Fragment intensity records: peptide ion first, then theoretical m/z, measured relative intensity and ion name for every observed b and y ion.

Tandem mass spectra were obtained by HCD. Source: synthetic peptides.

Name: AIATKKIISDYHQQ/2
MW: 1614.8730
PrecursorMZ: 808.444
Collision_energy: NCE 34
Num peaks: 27
147.0764 85 y1
185.1284 100 b2
256.1656 58 b3
275.1350 36 y2
357.2133 35 b4
412.1939 67 y3
485.3082 9 b5
575.2573 48 y4
613.4032 29 b6
630.3408 10 y10 2+
671.3799 30 b12 2+
680.8646 8 y11 2+
690.2842 17 y5
716.3832 10 y12 2+
726.4872 34 b7
777.3162 40 y6
839.5713 24 b8
890.4003 43 y7
926.6033 5 b9
1003.4843 41 y8
1041.6302 23 b10
1131.5793 47 y9
1204.6936 21 b11
1259.6743 18 y10
1341.7526 13 b12
1360.7219 13 y11
1431.7590 8 y12

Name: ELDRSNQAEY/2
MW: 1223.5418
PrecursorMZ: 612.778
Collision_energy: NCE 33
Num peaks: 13
182.0812 90 y1
243.1339 5 b2
311.1237 10 y2
382.1609 5 y3
422.2014 32 b7 2+
457.7200 13 b8 2+
514.2620 8 b4
715.3369 36 b6
843.3955 75 b7
867.3955 4 y7
914.4326 100 b8
982.4225 17 y8
1043.4752 63 b9

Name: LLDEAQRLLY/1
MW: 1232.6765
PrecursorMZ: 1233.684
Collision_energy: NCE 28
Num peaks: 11
471.2449 2 b4
542.2820 2 b5
564.3504 3 y4
670.3406 3 b6
692.4090 2 y5
763.4461 25 y6
826.4418 17 b7
892.4887 100 y7
939.5258 7 b8
1007.5156 7 y8
1052.6099 21 b9

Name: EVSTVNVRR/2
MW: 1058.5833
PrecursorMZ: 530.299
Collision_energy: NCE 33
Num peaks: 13
175.1190 98 y1
229.1183 34 b2
322.2036 9 y5 2+
331.2201 7 y2
372.7274 16 y6 2+
416.2434 56 y7 2+
430.2885 7 y3
465.7776 100 y8 2+
544.3314 23 y4
643.3998 17 y5
744.4475 14 y6
831.4796 55 y7
885.4789 46 b8

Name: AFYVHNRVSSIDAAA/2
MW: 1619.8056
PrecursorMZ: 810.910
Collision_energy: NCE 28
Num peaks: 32
161.0921 6 y2
219.1128 10 b2
232.1292 2 y3
347.1561 2 y4
382.1761 23 b3
444.7274 2 b7 2+
481.2445 4 b4
494.2616 3 b8 2+
537.7776 5 b9 2+
570.7914 6 y11 2+
581.2936 17 b10 2+
618.3035 6 b5
620.3256 3 y12 2+
637.8356 10 b11 2+
695.3491 100 b12 2+
701.8573 5 y13 2+
730.8677 85 b13 2+
732.3464 3 b6
766.3862 51 b14 2+
775.3915 5 y14 2+
888.4475 4 b7
889.4738 4 y9
987.5159 7 b8
1003.5167 12 y10
1074.5480 4 b9
1140.5756 20 y11
1161.5800 2 b10
1239.6440 6 y12
1274.6641 5 b11
1389.6909 6 b12
1402.7074 3 y13
1460.7281 3 b13

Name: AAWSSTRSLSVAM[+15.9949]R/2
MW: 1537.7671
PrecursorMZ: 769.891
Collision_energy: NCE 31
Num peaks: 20
143.0815 7 b2
175.1190 100 y1
329.1608 23 b3
393.1915 8 y3
416.1928 15 b4
503.2249 6 b5
573.7988 6 b11 2+
579.2919 15 y5
609.3173 4 b12 2+
692.3760 6 y6
698.8537 10 y12 2+
734.3723 11 y13 2+
760.3737 34 b7
779.4080 23 y7
847.4057 6 b8
960.4897 15 b9
1047.5217 18 b10
1146.5902 41 b11
1217.6273 35 b12
1364.6627 21 b13